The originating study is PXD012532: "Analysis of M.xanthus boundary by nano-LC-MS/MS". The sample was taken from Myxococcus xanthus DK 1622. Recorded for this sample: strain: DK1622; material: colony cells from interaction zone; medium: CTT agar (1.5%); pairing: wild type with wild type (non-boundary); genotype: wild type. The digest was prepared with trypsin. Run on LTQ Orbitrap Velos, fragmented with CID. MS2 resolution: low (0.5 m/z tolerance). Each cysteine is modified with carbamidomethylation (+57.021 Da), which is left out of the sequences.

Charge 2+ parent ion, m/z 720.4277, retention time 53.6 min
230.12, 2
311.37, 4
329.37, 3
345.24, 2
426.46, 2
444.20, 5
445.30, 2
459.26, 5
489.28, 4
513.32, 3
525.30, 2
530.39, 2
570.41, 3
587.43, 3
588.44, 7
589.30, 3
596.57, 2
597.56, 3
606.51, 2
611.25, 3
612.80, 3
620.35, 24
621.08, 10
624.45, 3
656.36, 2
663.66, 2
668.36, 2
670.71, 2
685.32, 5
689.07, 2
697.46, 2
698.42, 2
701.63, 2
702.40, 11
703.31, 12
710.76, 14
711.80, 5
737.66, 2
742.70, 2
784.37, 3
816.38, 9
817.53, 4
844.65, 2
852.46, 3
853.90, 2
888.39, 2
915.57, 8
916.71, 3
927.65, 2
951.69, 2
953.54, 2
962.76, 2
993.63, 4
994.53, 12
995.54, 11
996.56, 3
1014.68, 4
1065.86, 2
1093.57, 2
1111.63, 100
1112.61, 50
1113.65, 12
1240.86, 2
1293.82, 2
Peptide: VTKPVVLDVTGPSK
Confidence in the match: confident, 99%
Other possibilities: none found
Modified residues: none; Share of listed intensity explained: 63%; Backbone bonds with an ion: 9 of 13; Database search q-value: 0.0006; Source protein: YceI-like family protein (MXAN_5877, Q1D009); Position in protein: 128-141; Peptide ends: one end was not made by the enzyme; Order taken from the database: V1-T2, T10-S13
Explained peaks:
1111.63  y_11
1112.61  y_11 M+1
620.35  y_12 2+
703.31  y_7
816.38  y_8
915.57  y_9
588.44  y_6
685.32  y_7-H2O
1014.68  y_10
817.53  y_8 M+1
311.37  b_3-H2O
489.28  y_5
329.37  b_3
852.46  b_8
624.45  b_6
916.71  y_9 M+1
589.30  y_6 M+1
570.41  y_6-H2O
525.30  b_5
426.46  b_4
596.57  a_6
1093.57  y_11-H2O
951.69  b_9
1293.82  b_13